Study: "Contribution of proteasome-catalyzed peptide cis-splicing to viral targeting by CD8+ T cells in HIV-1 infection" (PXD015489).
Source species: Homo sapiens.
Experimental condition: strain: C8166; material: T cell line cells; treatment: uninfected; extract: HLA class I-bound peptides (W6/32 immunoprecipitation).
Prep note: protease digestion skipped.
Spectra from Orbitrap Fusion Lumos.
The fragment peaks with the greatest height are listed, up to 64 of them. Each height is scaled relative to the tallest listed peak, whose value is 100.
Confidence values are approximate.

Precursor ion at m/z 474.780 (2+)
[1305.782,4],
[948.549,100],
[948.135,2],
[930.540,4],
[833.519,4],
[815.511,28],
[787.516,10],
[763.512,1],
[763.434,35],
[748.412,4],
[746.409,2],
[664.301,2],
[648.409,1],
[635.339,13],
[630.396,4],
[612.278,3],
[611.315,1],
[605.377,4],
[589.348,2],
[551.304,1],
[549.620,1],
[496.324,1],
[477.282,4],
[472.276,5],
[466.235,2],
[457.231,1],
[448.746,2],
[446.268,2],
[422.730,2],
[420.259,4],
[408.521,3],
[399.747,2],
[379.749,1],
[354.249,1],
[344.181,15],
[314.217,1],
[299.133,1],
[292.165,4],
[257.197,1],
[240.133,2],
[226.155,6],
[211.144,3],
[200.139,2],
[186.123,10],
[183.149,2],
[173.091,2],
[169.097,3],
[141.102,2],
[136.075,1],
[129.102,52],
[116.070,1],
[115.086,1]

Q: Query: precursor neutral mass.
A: 947.545 Da, which is the difference m/z − 1.00728 multiplied by 2.

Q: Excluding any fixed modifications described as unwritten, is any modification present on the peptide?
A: No, nothing to report.

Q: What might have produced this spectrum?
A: GKKYKPLD
Posterior probability: 0.99

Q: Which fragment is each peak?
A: 136.08: imm. Y | 169.10: b2-NH3 | 186.12: b2 | 314.22: b3 | 344.18: y3 | 399.75: b7-NH3++ | 420.26: int(KKY) | 446.27: y7++ | 472.28: y4 | 477.28: b4 | 605.38: b5 | 635.34: y5 | 746.41: y6-NH3 | 763.43: y6 | 787.52: a7 | 815.51: b7 | 948.55: precursor

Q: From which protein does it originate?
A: Large ribosomal subunit protein uL29 (RPL35, P42766), residues 75 to 82.